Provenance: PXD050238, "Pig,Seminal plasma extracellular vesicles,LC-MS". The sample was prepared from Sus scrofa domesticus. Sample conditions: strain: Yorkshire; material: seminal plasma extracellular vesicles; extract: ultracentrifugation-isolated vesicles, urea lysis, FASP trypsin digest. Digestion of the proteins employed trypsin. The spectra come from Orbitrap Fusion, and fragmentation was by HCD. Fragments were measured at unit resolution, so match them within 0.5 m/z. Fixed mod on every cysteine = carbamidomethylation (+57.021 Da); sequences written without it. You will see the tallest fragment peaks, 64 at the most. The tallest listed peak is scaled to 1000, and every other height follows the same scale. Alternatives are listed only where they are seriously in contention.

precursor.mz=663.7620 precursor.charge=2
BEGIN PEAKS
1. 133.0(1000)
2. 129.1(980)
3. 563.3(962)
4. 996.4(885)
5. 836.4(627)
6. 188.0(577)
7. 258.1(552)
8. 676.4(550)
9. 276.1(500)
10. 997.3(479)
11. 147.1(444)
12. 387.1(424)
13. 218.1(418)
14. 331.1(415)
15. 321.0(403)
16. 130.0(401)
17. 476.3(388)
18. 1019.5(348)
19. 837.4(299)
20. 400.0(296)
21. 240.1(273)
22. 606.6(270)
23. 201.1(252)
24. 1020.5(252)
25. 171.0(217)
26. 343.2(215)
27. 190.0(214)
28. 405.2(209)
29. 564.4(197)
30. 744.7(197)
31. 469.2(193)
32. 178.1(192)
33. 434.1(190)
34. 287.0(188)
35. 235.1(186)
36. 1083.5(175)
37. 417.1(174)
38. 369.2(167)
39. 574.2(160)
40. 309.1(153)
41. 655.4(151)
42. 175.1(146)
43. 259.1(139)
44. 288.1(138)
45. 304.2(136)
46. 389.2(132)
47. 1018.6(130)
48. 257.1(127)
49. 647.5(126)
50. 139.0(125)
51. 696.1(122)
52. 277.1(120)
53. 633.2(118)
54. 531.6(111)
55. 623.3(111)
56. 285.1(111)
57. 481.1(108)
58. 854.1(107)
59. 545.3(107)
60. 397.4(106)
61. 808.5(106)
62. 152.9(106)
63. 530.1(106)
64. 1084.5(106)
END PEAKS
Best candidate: (ac)-AGCCCLSAEEK, confident
Modifications: acetylation on the N-terminus
Formula: C50H83N15O21S3
Theoretical neutral mass: 1325.5050 Da
Explained intensity: 46%
Cleavages seen: 9 of 10
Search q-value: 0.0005
Species: Sus scrofa
Precursor neutral mass: 1325.509 Da
Peak identities:
129.1,y1-H2O
563.3,y5
996.4,y8
836.4,y7
258.1,y2-H2O
676.4,y6
276.1,y2
997.3,y8 13C
147.1,y1
387.1,y3-H2O
331.1,b3
476.3,y4
837.4,y7 13C
171.0,b2
405.2,y3
564.4,y5 13C
633.2,b5-H2O